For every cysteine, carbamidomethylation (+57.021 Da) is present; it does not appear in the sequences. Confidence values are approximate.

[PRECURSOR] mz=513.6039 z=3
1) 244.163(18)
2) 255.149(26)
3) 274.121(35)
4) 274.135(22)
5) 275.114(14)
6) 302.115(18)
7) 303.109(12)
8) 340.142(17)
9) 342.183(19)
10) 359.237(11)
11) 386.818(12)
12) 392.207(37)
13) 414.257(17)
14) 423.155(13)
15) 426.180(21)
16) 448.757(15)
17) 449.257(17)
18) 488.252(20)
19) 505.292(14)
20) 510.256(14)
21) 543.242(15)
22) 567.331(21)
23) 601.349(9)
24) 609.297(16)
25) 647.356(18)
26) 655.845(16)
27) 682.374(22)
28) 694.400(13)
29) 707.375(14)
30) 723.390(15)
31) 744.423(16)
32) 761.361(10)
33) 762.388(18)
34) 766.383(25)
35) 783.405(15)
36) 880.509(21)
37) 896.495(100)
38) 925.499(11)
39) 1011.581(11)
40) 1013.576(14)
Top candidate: DIDWLLTDAHALR [near certain, 99%]
Explained intensity: 38% | Backbone bonds with an ion: 7 of 12 | Species: Caulobacter vibrioides | Neutral mass: 1537.790 Da | Residues whose order the peaks leave open: D1-I2, D3-W4, A9-H10, A11-R13
Fragment ions:
896.495: y(8)
392.207: y(7)^2
766.383: y(7)-NH3
682.374: y(6)
567.331: y(5)
449.257: y(8)^2 iso1
655.845: y(11)^2
448.757: y(8)^2
783.405: y(7)
505.292: y(9)^2
359.237: y(3)

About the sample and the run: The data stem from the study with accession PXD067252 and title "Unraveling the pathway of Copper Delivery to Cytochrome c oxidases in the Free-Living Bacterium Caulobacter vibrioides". Taxonomy: Caulobacter vibrioides NA1000. Sample details: strain: NA1000; material: whole cells. Protease used: trypsin. MS instrument: timsTOF Pro.